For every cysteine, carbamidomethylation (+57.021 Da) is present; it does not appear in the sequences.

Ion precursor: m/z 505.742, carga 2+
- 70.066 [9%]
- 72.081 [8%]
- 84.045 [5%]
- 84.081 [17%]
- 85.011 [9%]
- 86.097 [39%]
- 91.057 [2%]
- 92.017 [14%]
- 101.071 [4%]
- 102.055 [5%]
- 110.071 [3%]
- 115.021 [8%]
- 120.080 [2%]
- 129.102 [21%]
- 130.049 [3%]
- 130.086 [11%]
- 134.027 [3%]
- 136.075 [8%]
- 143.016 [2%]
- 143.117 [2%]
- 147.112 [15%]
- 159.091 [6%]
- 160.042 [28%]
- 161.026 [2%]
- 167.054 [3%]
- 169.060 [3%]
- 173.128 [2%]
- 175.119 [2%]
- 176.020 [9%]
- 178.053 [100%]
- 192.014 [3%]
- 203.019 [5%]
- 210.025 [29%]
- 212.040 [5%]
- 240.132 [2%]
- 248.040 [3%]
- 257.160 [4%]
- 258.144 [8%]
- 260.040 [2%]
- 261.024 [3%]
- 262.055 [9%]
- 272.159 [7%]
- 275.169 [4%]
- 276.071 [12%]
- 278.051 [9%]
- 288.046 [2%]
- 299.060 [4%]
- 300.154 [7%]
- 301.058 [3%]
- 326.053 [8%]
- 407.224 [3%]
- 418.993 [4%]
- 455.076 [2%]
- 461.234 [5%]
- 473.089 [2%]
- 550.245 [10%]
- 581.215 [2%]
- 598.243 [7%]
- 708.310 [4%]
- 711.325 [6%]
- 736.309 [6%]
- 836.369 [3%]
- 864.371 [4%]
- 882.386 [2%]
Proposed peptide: SLADYGEQK (confidence 70%)
Explained peaks: 84.045 [imm(E-H2O)], 84.081 [imm(K-NH3)], 86.097 [imm(L/I)], 101.071 [imm(Q)], 102.055 [imm(E)], 129.102 [y1-H2O], 130.086 [y1-NH3], 136.075 [imm(Y)], 147.112 [y1], 173.128 [a2], 257.160 [y2-H2O], 258.144 [y2-NH3], 272.159 [b3], 275.169 [y2], 300.154 [internal LAD], 461.234 [y4], 550.245 [b5], 736.309 [b7], 836.369 [a8], 864.371 [b8]

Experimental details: The sample derives from Arabidopsis thaliana. The digest was prepared with trypsin.